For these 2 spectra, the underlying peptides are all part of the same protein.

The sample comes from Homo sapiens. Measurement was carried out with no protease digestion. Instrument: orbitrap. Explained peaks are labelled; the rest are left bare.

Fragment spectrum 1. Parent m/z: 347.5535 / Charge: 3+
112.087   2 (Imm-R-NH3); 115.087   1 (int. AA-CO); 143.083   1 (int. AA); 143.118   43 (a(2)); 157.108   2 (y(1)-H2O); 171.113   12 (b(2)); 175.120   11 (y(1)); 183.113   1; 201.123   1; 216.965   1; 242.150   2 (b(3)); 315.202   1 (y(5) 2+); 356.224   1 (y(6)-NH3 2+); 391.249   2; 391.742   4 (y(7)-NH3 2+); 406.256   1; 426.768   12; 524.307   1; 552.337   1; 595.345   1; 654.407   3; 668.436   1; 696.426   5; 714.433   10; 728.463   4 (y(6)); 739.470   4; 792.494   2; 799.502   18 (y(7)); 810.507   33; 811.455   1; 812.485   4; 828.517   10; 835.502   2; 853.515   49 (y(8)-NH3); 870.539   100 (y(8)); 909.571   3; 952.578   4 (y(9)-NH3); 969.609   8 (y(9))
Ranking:
#1 AVAAVAARRR | 0.99

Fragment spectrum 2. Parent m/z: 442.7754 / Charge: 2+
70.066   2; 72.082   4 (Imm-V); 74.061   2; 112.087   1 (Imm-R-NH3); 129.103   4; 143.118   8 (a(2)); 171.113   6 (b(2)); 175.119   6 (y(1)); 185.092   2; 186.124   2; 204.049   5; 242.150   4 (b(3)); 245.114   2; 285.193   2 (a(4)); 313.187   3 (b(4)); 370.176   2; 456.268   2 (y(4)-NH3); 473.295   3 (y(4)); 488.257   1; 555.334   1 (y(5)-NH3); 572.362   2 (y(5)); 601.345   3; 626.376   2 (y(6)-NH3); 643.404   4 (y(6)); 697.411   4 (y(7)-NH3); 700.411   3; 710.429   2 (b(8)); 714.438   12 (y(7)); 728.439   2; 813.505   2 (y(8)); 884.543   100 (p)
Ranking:
#1 AVAAVAARR | 0.99

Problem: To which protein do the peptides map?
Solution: Neutral alpha-glucosidase AB (GANAB, Q14697).

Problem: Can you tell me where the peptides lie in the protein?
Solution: AVAAVAARR (3-11), AVAAVAARRR (3-12).

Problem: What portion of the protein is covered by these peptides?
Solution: Covered: 10 of 944 residues = 1%.